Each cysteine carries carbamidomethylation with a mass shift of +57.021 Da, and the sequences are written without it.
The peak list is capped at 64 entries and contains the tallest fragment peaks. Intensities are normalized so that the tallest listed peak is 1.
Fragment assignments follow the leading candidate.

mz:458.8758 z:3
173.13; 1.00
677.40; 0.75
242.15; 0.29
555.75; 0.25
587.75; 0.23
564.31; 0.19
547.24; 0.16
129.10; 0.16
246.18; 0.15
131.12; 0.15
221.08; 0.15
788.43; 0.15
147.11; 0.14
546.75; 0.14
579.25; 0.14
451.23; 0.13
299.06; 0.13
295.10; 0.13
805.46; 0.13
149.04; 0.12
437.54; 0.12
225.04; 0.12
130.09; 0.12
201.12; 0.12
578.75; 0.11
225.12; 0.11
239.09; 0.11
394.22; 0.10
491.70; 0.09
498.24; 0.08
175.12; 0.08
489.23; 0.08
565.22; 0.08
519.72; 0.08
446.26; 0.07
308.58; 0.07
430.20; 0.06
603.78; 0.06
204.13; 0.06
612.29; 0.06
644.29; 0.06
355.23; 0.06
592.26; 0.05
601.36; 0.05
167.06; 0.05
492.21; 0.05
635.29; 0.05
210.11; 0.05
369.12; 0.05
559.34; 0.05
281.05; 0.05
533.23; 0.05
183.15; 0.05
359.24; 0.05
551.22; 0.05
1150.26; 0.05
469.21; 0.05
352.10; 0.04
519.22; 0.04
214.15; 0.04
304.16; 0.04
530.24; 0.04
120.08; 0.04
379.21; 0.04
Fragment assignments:
  173.13 a(2)
  555.75 y(10)-64^2
  587.75 y(10)^2
  129.10 y(1)-18
  246.18 y(2)
  147.11 y(1)
  579.25 y(10)-17^2
  437.54 prec-64^3
  130.09 y(1)-17
  201.12 b(2)
  578.75 y(10)-18^2
  498.24 y(9)-64^2
  446.26 y(4)
  612.29 y(11)-64^2
  644.29 y(11)^2
  635.29 y(11)-18^2
  559.34 y(5)
  530.24 y(9)^2
Candidates, best first:
* SLDM[Oxidation]DSIIAEVK plus a calcium ion in place of two protons (+37.947 Da), site not determined (fairly confident)
Protein: Keratin, type II cytoskeletal 8 (KRT8, P05787); Taxon: Homo sapiens

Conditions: The sample derives from Homo sapiens. Experimental condition: material: cell line lysate, R-catcher-enriched proteins; treatment: R-catcher pull-down (N-terminal arginylation binder); extract: whole-protein tryptic digest, high-pH RPLC fractionated; fraction: high-pH fraction 01. Proteins were proteolysed with trypsin. Instrument and fragmentation method: Q Exactive, HCD.